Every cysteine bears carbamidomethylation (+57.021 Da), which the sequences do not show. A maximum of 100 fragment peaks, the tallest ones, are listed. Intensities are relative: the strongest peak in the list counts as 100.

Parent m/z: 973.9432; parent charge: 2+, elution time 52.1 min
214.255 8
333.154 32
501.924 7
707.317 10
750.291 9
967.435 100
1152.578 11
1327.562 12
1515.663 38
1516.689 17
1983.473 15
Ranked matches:
* QGFVSTSCLPYSGTEDAK (confidence 90%)
Mods: only the fixed ones
Molecular formula: C83H127N21O31S
Cleavages seen: 5 of 17
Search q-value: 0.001
Precursor neutral mass: 1945.872 Da
Order not fixed by the main ion series: Q1-F3, S5-T6, S7-L9, P10-Y11, S12-K18
Assigned peaks: 333.154 = b3 | 707.317 = y7 | 967.435 = y9 | 1327.562 = y12 | 1515.663 = y14

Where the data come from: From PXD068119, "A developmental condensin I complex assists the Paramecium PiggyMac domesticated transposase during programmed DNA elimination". The sample is from Paramecium tetraurelia. The study asks how the Paramecium PiggyMac (Pgm) domesticated transposase and its PgmL partners are targeted during programmed DNA elimination. Proximity labelling proteomes of Pgm and PgmL4a revealed condensin I subunits, and immunoprecipitations of a developmental condensin tested its physical links to the cleavage machinery. Proteolysis: trypsin. Instrument: timsTOF Pro 2.